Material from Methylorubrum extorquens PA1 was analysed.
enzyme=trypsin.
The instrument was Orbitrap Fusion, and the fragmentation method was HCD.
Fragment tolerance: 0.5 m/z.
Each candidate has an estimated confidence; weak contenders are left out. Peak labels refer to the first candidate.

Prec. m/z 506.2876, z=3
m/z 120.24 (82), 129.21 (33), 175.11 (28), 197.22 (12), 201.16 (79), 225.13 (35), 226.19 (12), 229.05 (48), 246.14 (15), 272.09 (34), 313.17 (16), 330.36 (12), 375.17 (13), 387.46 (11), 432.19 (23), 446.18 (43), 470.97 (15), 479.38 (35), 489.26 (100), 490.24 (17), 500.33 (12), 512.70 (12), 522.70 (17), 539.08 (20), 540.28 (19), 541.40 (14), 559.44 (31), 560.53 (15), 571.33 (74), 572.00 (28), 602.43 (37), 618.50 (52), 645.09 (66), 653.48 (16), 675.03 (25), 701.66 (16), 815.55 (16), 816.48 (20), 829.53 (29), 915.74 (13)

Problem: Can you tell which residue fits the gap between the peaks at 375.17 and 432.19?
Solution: Difference 57.02, in line with glycine (G) (residue mass 57.02).

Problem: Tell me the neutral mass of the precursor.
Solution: A neutral mass of 1515.841 Da follows from (m/z − 1.00728) × 3.

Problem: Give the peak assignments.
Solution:
* 120.24 = immonium F
* 175.11 = y1
* 201.16 = a2
* 229.05 = b2
* 375.17 = y3
* 432.19 = y4
* 479.38 = y10^2+
* 489.26 = y5
* 490.24 = y5 M+1
* 500.33 = prec-18^3+
* 522.70 = y11^2+
* 571.33 = y12^2+
* 572.00 = b12^2+
* 602.43 = y6
* 645.09 = y13^2+
* 701.66 = y14^2+ or y7
* 816.48 = b8
* 829.53 = y9

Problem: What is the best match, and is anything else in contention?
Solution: DLFPSKGAVLGGLSR
Conf.: 0.99

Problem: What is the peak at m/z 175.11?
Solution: At m/z 175.11: y1, corresponding to the last residue (R), charge 1+.

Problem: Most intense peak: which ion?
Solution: The m/z 489.26 peak is y5, meaning the last 5 residues (GGLSR), charge 1+.

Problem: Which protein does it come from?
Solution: Putative transcriptional regulator, TetR family (KEC54_21235, A0A1P8QQF8), residues 71 to 85.